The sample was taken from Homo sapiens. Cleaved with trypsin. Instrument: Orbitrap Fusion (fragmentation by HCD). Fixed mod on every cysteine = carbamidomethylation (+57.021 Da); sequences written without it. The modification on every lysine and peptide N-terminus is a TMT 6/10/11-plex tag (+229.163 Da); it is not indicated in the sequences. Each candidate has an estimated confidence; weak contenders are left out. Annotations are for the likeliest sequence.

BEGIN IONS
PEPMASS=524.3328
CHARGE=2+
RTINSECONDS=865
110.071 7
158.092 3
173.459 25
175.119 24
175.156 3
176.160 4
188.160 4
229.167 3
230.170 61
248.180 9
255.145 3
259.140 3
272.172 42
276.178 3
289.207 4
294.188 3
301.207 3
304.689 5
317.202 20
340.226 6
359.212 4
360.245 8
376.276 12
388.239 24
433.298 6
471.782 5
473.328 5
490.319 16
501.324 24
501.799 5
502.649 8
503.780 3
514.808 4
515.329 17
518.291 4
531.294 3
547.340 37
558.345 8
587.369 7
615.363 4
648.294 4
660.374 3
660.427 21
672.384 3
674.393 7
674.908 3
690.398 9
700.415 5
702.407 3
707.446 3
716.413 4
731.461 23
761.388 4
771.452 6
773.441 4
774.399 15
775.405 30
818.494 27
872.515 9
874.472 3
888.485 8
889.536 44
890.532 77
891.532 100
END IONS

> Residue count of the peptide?
Number of residues: 7.

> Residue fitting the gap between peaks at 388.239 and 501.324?
That is a gap of 113.085, so it matches leucine or isoleucine (L/I) (residue mass 113.084).

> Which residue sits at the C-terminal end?
K = lysine.

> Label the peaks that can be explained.
376.276 = y1 +K, 433.298 = y2 +G, 490.319 = y3 +G, 547.340 = y4 +G, 660.427 = y5 +L, 731.461 = y6 +A, 317.202 = b1 +S, 388.239 = b2 +A, 501.324 = b3 +L, 558.345 = b4 +G, 615.363 = b5 +G, 672.384 = b6 +G, 289.207 = a1, 360.245 = a2, 473.328 = a3, 587.369 = a5, 515.329 = precursor-H2O++, 230.170 = intact tag

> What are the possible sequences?
1) SALGGGK (0.99)

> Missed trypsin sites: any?
Missed sites: 0.

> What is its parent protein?
Probable C-mannosyltransferase DPY19L2 (DPY19L2, Q6NUT2), residues 40 to 46 (other genes whose proteins hold it: 1).